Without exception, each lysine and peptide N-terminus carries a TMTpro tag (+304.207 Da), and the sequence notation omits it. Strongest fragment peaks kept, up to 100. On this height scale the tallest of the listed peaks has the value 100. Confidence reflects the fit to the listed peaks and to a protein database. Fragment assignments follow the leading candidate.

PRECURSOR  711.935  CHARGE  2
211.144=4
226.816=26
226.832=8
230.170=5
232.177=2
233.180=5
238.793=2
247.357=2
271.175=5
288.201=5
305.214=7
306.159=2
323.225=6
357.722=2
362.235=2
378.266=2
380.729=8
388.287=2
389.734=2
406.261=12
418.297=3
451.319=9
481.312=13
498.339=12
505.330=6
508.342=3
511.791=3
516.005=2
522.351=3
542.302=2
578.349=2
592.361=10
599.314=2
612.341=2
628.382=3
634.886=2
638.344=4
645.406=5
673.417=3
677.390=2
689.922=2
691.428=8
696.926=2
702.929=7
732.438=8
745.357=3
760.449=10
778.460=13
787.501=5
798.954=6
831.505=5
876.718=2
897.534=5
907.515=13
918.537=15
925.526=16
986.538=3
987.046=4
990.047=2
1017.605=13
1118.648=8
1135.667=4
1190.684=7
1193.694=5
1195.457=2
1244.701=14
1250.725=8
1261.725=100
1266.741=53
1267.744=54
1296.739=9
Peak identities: 925.526 is b6 | 918.537 is y8 | 481.312 is y4-NH3 | 1017.605 is y9 | 778.460 is b5 | 907.515 is b6-H2O | 406.261 is b1 | 498.339 is y4 | 760.449 is b5-H2O | 592.361 is b3 | 732.438 is y6 | 691.428 is b4 | 305.214 is whole tag | 702.929 is parent-H2O^2+ | 505.330 is b2 | 288.201 is y2 | 645.406 is y5 | 271.175 is y2-NH3 | 897.534 is a6 | 831.505 is y7 | 1135.667 is b8 | 628.382 is y5-NH3 | 673.417 is b4-H2O | 378.266 is a1
ID: TVSVSFPIIR (0.99)
Modifications: only the fixed ones | Molecular formula: C60[13C]7H112N14[15N]2O17 | Bonds covered: 7 of 9 | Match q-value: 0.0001 | Protein's organism: Bdellovibrio bacteriovorus | Order not shown by the fragments: P7-I8, I9-R10

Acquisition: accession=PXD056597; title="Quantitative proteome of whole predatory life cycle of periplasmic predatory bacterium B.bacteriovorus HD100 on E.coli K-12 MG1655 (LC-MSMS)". Sample organism: Bdellovibrio bacteriovorus HD100. Conditions of this sample: strain: HD100 and K-12 MG1655; material: cell pellet; genotype: wild type; medium: Ca/HEPES buffer. The peptides result from digestion with trypsin. MS instrument: Orbitrap Fusion Lumos.